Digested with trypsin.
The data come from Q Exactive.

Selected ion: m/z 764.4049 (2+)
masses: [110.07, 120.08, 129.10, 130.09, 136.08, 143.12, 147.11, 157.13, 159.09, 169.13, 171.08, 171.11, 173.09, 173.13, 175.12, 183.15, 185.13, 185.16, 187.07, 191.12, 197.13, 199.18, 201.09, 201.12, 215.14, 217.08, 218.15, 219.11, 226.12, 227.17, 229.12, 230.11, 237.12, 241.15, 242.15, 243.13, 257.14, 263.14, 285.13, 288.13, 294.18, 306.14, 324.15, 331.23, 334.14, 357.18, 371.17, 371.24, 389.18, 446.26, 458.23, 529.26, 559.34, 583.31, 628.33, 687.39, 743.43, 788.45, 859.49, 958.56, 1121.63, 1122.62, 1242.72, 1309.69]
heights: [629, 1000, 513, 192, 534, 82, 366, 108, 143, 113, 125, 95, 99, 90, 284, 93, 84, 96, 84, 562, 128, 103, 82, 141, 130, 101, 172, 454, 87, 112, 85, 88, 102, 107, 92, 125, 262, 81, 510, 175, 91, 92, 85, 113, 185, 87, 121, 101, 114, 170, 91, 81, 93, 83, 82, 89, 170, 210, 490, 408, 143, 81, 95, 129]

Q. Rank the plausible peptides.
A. AFSTYVATQLDIAK (almost certain, 99%)

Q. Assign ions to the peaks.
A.
  147.11 y1
  218.15 y2
  331.23 y3
  446.26 y4
  559.34 y5
  687.39 y6
  788.45 y7
  859.49 y8
  958.56 y9
  1121.63 y10
  1309.69 y12
  219.11 b2
  306.14 b3
  129.10 y1-H2O
  130.09 y1-NH3
  201.12 y2-NH3
  288.13 b3-H2O
  389.18 b4-H2O
  191.12 a2
  143.12 internal VA-CO
  157.13 internal IA-CO
  171.11 internal VA
  173.09 internal AT
  185.13 internal IA
  229.12 internal LD
  230.11 internal TQ
  242.15 internal QL
  263.14 internal YV
  357.18 internal QLD
  458.23 internal TQLD
  120.08 F immonium
  136.08 Y immonium

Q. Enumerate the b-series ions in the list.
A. b2 and b3.